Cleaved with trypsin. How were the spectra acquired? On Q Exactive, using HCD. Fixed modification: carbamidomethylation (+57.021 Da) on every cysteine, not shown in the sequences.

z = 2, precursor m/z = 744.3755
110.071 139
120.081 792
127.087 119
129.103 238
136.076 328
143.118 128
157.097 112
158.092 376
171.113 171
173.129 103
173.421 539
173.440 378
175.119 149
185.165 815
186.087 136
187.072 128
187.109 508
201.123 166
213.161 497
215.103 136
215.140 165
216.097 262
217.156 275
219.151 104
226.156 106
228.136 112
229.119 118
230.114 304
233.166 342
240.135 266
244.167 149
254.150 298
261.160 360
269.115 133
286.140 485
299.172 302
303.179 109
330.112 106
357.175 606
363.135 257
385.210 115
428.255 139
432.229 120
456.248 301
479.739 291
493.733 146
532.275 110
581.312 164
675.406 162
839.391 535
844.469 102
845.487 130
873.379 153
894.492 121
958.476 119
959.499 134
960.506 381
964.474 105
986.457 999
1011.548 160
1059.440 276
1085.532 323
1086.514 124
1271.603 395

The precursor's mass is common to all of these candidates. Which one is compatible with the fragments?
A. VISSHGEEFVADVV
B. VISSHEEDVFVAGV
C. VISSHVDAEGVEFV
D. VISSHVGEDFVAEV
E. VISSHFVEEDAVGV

Candidate A: VISSHGEEFVADVV.

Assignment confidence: high
Assignments: immonium H 110.071; immonium F 120.081; a2 185.165; b2 213.161; y2 217.156; int(VAD) 286.140; y4-H2O 385.210; b9++ 493.733; b6 581.312; b8 839.391; y9 964.474; b9 986.457; b10 1085.532; b12 1271.603